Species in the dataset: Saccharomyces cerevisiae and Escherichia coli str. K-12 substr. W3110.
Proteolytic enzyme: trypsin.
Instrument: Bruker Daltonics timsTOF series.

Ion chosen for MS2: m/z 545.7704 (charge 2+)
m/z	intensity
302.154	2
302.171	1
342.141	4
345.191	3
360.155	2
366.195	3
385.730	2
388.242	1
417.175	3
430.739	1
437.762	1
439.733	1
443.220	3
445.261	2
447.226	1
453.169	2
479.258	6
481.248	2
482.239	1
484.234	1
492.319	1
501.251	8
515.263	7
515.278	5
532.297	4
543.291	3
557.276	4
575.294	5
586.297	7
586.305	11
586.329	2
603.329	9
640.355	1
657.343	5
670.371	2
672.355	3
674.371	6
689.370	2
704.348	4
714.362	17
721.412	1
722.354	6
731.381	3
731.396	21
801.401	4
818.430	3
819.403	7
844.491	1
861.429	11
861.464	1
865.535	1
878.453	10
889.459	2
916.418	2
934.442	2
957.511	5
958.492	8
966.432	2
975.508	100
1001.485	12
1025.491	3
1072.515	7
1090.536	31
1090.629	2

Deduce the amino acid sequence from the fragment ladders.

With a charge of 2+, the precursor at m/z 545.7704 amounts to 1089.526 Da as a neutral molecule.

y series | from C-terminus | start H2O + H+ (19.018):
y ion 388.242: +369.224 = residues left unassigned
y ion 445.261: +57.019 = G
y ion 532.297: +87.036 = S
y ion 603.329: +71.032 = A
y ion 674.371: +71.042 = A
y ion 731.396: +57.025 = G
y ion 878.453: +147.057 = F
y ion 975.508: +97.055 = P
Whole peptide (MH+) minus the last y ion: 115.03 = D

b ions in order from the N-terminus, measured from a proton (1.007):
b ion 360.155: +359.148 = residues left unassigned
b ion 417.175: +57.020 = G
b ion 916.418: +499.243 = residues left unassigned
How far from the last b ion to MH+ minus water? 156.10 = R

Between the cleavages of b 916.418 and y 388.242, by the precursor mass: 213.12 = possibly G + R, or N + V

What the steps support is DPFGAASG[213.12]R; they leave the rest open.

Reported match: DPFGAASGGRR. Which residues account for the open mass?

GR weighs 213.123, for the gap of 213.12.
Whole peptide: calculated 1089.532 Da, measured 1089.526.

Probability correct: 0.99
Peak identities: 302.171 y6²⁺, 342.141 b3-H2O, 360.155 b3, 366.195 y8²⁺, 388.242 y3, 417.175 b4, 439.733 y9²⁺, 445.261 y4, 479.258 y10-H2O²⁺, 515.263 y5-NH3, 532.297 y5, 586.305 y6-NH3, 603.329 y6, 657.343 y7-NH3, 674.371 y7, 714.362 y8-NH3, 731.396 y8, 861.429 y9-NH3, 878.453 y9, 916.418 b10, 957.511 y10-H2O, 958.492 y10-NH3, 975.508 y10, 1090.536 p